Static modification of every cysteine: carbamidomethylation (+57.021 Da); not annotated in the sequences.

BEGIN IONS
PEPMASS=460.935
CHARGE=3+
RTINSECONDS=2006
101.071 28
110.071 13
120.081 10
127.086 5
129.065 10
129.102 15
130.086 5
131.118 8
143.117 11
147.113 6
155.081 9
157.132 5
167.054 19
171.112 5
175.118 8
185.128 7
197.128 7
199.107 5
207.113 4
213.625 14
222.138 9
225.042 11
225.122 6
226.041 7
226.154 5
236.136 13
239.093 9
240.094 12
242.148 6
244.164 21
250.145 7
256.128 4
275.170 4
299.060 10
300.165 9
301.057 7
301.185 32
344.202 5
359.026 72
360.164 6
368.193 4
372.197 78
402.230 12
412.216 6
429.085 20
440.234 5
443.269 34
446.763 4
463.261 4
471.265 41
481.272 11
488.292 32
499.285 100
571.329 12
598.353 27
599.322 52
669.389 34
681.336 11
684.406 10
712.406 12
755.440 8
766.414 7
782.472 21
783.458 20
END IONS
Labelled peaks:
101.07  imm(Q)
127.09  int. GP-CO
129.10  y1-H2O
130.09  y1-NH3
143.12  int. AV-CO
147.11  y1
155.08  int. GP
157.13  int. LA-CO
171.11  int. AV
185.13  int. LA
197.13  int. VP
199.11  int. PT
226.15  y2-H2O
236.14  b4(2+)
242.15  int. QL
244.16  y2
250.15  y5(2+)
256.13  int. PTG
300.17  b5(2+)
301.19  y3
344.20  a3
372.20  b3
402.23  y4
443.27  a4
446.76  y9-H2O(2+)
471.27  b4
481.27  y5-H2O
499.29  y5
571.33  a5
598.35  y6
599.32  b5
669.39  y7
712.41  b6
766.41  b7-NH3
782.47  y8
Top hit: RTNVQLAVPTGPK (prob. 99%)
Calculated mass: 1379.7885 Da | Backbone bonds with an ion: 10 of 12 | Protein match: Diaminopimelate epimerase (dapF, A0A0K2G7Y1) | Residues: 197-209 | Species: Nitrospira moscoviensis

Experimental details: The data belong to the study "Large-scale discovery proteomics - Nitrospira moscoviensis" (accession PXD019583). Species sampled: Nitrospira moscoviensis. Proteins were subjected to digestion with trypsin. MS instrument: Q Exactive.